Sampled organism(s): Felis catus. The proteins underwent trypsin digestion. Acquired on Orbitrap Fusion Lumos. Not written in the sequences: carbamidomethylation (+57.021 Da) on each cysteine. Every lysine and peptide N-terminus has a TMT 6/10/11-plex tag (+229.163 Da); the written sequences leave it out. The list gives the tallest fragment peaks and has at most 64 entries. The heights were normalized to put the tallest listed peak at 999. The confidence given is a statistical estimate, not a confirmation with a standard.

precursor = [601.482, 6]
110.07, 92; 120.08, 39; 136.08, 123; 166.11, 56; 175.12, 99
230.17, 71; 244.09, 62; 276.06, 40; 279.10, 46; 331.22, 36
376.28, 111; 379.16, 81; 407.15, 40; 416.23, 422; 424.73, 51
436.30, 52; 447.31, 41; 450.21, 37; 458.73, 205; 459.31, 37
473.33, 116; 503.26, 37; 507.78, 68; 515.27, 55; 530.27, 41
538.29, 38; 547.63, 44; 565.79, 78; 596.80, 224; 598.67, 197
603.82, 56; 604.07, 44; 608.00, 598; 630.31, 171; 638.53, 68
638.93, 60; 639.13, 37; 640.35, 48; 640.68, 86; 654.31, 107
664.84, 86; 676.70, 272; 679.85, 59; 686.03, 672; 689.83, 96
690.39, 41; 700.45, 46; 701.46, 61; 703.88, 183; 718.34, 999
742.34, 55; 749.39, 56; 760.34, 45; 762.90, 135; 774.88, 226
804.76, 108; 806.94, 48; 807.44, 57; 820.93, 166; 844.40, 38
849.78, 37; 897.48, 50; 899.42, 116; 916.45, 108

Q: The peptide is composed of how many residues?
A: 29 residues in total.

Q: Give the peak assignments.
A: 718.34 y5+, 686.03 b16+++, 608.00 b14+++, 416.23 b2+, 774.88 y13++, 596.80 y9++, 458.73 y7++, 630.31 b9++, 136.08 imm(Y), 899.42 y7-NH3+, 916.45 y7+, 804.76 b20+++, 654.31 y10++, 175.12 y1+, 689.83 y11++, 110.07 imm(H), 640.68 b15+++ isotope, 565.79 b8++, 230.17 cleaved tag, 244.09 int. GAD, 679.85 b10++, 749.39 y19+++, 166.11 y2++, 742.34 int. PTEEER, 515.27 y8++, 424.73 b5++, 640.35 b15+++, 279.10 int. DY, 530.27 b7++, 407.15 int. GADY, 120.08 imm(F), 450.21 y7-NH3++, 331.22 y2+

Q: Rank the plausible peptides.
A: ADFREPNAEVPRPIPHIGADYIPTEEERR
Confidence: 0.99